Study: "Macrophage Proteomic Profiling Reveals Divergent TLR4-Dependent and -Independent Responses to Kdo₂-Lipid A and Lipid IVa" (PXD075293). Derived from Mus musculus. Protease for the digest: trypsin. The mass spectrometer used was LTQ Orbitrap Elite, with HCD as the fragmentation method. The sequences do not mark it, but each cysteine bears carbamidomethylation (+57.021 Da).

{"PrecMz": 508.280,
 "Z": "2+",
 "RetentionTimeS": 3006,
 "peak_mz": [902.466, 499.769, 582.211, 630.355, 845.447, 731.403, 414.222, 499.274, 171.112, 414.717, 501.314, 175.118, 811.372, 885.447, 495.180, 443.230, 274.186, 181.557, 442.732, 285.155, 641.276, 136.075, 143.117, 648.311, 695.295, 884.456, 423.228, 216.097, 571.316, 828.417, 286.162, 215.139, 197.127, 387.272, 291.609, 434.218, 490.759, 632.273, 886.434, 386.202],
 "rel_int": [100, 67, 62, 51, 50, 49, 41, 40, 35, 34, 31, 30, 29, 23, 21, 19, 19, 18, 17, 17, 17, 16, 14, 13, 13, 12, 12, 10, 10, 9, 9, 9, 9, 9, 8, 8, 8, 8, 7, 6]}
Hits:
1) IGNTENLVR: 99%
Modified residues: none
Chemical formula: C42H74N14O15
Theoretical neutral mass: 1014.5458 Da
Cleavages seen: 8 of 8
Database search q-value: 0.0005
From protein: Phosphoserine aminotransferase (Psat1, Q99K85)
Location: 53-61
Species: Mus musculus
Measured neutral mass: 1014.545 Da
Residues the ladder does not order: none
Fragment annotation: 902.466 is y8, 499.769 is parent-17^2, 630.355 is y5, 845.447 is y7, 731.403 is y6, 414.222 is y7-18^2, 499.274 is parent-18^2, 171.112 is b2, 414.717 is y7-17^2, 501.314 is y4, 175.118 is y1, 885.447 is y8-17, 443.230 is y8-18^2 isotope, 274.186 is y2, 442.732 is y8-18^2, 285.155 is b3, 143.117 is a2, 884.456 is y8-18, 423.228 is y7^2, 216.097 is internal-NT, 828.417 is y7-17, 387.272 is y3, 386.202 is b4